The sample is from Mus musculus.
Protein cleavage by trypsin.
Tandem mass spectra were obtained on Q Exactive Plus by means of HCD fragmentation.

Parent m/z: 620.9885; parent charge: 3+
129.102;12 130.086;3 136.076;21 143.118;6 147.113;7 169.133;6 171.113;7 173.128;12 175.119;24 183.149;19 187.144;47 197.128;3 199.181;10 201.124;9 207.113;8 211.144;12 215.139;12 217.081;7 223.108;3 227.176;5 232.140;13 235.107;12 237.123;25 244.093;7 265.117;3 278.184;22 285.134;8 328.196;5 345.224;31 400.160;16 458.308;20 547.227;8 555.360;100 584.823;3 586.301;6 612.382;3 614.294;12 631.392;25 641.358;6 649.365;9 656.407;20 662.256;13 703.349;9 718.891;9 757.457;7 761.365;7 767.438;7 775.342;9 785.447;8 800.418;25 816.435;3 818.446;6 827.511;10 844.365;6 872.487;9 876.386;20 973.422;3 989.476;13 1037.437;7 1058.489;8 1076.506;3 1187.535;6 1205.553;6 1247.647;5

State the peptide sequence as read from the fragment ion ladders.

Precursor neutral mass is 1859.944 Da (m/z 620.9885, charge state 3+).

y series, C-terminal residue first, counted from water plus a proton (19.018):
y1 175.119: +156.101 = R
y2 232.140: +57.021 = G
y3 345.224: +113.084 = L/I
y4 458.308: +113.084 = L/I
y5 555.360: +97.052 = P
y6 656.407: +101.047 = T
y7 785.447: +129.040 = E
y8 872.487: +87.040 = S
y ion 1247.647: +375.160 = residues left unassigned
Delta (MH+ - last y): 613.30 = residues left unassigned

b ions: N-terminus first, starting mass one proton (1.007):
b2 215.139: +214.132 = a gap that may be L/I + T (this step gives no order)
b ion 614.294: +399.155 = residues left unassigned
b ion 761.365: +147.071 = F
b ion 876.386: +115.021 = D
b ion 989.476: +113.090 = L/I
b ion 1076.506: +87.030 = S
b ion 1205.553: +129.047 = E

Result: <gap 214.132><gap 399.155>FDLSETPLLGR, incomplete where a mass is shown. Mass does not tell L from I, so L stands for either.

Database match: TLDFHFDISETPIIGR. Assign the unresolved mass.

TL weighs 214.132, for the gap of 214.132.
DFH weighs 399.154, for the gap of 399.155.
Whole peptide: calculated 1859.942 Da, measured 1859.944.

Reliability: almost certain, 99%
Marked peaks: [(555.360, "y5"), (187.144, "a2"), (345.224, "y3"), (175.119, "y1"), (278.184, "y5^2"), (656.407, "y6"), (876.386, "b7"), (458.308, "y4"), (183.149, "int(PI-CO)"), (400.160, "int(DFH)"), (232.140, "y2"), (989.476, "b8"), (173.128, "int(IS-CO)"), (215.139, "b2"), (211.144, "int(PI)"), (614.294, "b5"), (199.181, "int(II-CO)"), (872.487, "y8"), (201.124, "int(IS)"), (785.447, "y7"), (1058.489, "b9-H2O"), (547.227, "int(DFHF)"), (285.134, "int(FH)"), (761.365, "b6"), (767.438, "y7-H2O"), (171.113, "int(IG)"), (217.081, "int(SE)"), (1205.553, "b10"), (586.301, "a5"), (1187.535, "b10-H2O"), (143.118, "int(IG-CO)"), (328.196, "y3-NH3"), (227.176, "int(II)"), (1247.647, "y11"), (197.128, "b2-H2O"), (1076.506, "b9")]